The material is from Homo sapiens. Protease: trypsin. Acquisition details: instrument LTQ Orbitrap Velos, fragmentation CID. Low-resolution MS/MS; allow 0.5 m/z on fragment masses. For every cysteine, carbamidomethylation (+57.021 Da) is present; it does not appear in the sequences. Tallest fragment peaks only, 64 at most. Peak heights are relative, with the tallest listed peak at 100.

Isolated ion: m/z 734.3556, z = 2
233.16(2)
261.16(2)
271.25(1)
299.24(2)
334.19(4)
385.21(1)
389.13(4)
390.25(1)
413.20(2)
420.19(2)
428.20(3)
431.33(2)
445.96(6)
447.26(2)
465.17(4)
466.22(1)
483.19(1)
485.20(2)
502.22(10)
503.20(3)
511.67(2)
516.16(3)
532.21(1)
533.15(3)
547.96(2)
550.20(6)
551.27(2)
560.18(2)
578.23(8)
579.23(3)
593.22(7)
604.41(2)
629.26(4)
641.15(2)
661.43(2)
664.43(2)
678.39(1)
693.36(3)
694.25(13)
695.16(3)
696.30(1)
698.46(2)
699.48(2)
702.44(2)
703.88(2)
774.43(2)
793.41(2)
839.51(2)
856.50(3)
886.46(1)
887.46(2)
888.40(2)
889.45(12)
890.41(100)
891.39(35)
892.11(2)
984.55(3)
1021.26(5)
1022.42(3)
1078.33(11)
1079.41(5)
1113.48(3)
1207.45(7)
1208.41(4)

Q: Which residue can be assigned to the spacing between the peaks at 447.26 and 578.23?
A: The two peaks differ by 130.97; this matches methionine (M), residue mass 131.04.

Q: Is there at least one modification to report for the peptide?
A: Yes. To report: a heavy SILAC label on R12.

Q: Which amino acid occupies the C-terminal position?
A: R, arginine.

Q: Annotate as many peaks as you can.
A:
y4+ 593.22
y5+ 694.25
y7+ 890.41
y9+ 1078.33
y10+ 1207.45
b2+ 261.16
b4+ 447.26
b5+ 578.23
b7+ 774.43
b9+ 1022.42
y3-H2O+ 428.20
y8-H2O++ 502.22
b5-H2O+ 560.18
a2+ 233.16
a5+ 550.20
b5+ isotope 579.23
y5+ isotope 695.16
y7+ isotope 891.39
y9+ isotope 1079.41
y10+ isotope 1208.41

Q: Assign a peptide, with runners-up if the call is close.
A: IFEGMPVTFTCR(+10)
How sure: confident